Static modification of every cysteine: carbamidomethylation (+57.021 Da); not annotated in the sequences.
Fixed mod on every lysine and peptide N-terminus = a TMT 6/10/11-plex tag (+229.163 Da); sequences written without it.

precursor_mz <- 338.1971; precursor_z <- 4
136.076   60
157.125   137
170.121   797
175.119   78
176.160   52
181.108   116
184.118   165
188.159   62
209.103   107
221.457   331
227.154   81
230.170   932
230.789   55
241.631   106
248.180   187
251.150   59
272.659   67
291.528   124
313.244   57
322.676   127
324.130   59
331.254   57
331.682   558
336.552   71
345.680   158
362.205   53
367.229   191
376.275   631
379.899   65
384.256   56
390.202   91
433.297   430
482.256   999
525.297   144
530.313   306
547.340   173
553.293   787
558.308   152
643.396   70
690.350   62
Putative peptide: HDAHLNGK, 99%
Mods: only the fixed ones; Molecular formula: C53[13C]8H98N16[15N]2O16; Monoisotopic mass: 1348.7617 Da; Precursor mass error: -1.8 ppm; Intensity explained: 63%; Backbone bonds with an ion: 7 of 7; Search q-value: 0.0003; Residues whose order the peaks leave open: none
Fragment matches:
136.076   60 "?"
157.125   137 "?"
170.121   797 "?"
175.119   78 "?"
176.160   52 "?"
181.108   116 "int(AH-CO)"
184.118   165 "b1++"
188.159   62 "?"
209.103   107 "int(AH)"
221.457   331 "?"
227.154   81 "?"
230.170   932 "whole tag"
230.789   55 "b4+++"
241.631   106 "b2++"
248.180   187 "?"
251.150   59 "int(HL)"
272.659   67 "?"
291.528   124 "?"
313.244   57 "?"
322.676   127 "?"
324.130   59 "int(DAH)"
331.254   57 "?"
331.682   558 "?"
336.552   71 "?"
345.680   158 "b4++"
362.205   53 "?"
367.229   191 "b1"
376.275   631 "y1"
379.899   65 "?"
384.256   56 "?"
390.202   91 "?"
433.297   430 "y2"
482.256   999 "b2"
525.297   144 "a3"
530.313   306 "y3-NH3"
547.340   173 "y3"
553.293   787 "b3"
558.308   152 "?"
643.396   70 "y4-NH3"
690.350   62 "b4"

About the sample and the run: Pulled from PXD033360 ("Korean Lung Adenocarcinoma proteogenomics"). The sample was obtained from Homo sapiens. Sample details: material: lung tissue; clinical group: never-smoker lung adenocarcinoma without EGFR or ALK alteration; extract: tryptic peptides, high-pH reversed-phase fraction, global proteome; fraction: 11. Digest: trypsin. MS2 spectra: HCD, acquired on Q Exactive.